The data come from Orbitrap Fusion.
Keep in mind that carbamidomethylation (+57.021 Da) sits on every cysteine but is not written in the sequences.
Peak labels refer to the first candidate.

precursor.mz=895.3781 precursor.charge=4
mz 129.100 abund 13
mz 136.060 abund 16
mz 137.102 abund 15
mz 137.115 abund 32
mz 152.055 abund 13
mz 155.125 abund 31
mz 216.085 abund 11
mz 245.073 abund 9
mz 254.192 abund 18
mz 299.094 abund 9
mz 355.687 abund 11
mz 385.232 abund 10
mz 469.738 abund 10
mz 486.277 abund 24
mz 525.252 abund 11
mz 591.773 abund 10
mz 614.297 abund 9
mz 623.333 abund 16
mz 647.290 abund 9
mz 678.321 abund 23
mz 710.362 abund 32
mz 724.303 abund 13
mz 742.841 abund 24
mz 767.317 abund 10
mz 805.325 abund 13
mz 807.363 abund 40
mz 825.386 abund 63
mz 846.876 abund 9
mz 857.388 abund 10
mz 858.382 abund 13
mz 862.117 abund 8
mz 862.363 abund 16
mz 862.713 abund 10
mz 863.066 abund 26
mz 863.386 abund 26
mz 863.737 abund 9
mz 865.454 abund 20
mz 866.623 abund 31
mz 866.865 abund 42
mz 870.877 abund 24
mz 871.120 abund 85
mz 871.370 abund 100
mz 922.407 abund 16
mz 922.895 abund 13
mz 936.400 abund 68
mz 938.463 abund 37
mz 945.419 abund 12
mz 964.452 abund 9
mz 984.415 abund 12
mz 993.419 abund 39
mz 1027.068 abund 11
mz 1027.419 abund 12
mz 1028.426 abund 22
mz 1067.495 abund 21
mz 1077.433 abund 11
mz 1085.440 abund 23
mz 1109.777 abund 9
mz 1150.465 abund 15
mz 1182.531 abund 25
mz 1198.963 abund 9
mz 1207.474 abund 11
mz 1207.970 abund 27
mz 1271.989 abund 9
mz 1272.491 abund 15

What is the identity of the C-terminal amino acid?
That is lysine (K).

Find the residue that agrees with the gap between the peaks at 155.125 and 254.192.
A difference of 99.067 is observed; it matches valine (V), residue mass 99.068.

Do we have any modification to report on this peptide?
Yes, this peptide carries a heavy SILAC label on R1, a heavy SILAC label on R7, phosphorylation on S16 and a heavy SILAC label on K28.

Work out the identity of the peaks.
155.125: y1 +K[Label:13C(6)15N(2)]; 254.192: y2 +V; 385.232: y3 +M; 486.277: y4 +T; 623.333: y5 +H; 710.362: y6 +S; 355.687: y6++; 825.386: y7 +D; 938.463: y8 +L; 469.738: y8++; 1067.495: y9 +E; 1182.531: y10 +D; 591.773: y10++; 678.321: b10++; 742.841: b11++ +E; 807.363: b12++ +E; 936.400: b14++ +EE; 993.419: b15++ +N; 1198.963: b18++ +S[Phospho]DE; 137.115: y1-H2O; 525.252: y9-H2O++; 647.290: y11-H2O++; 805.325: y14-H3PO4++; 863.386: b13-NH3++; 984.415: b15-H2O++; 1085.440: b17-H3PO4++; 1207.474: b19-H3PO4++; 1271.989: b20-H3PO4++; 870.877: parent-H3PO4++++; 245.073: int(DE); 871.120: parent-H3PO4++++ isotope; 871.370: parent-H3PO4++++ 2nd isotope; 1207.970: b19-H3PO4++ isotope; 1272.491: b20-H3PO4++ isotope

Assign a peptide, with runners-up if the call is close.
R[Label:13C(6)15N(4)]HEEQQR[Label:13C(6)15N(4)]ELEEEEENS[Phospho]DEDELDSHTMVK[Label:13C(6)15N(2)], probability 99%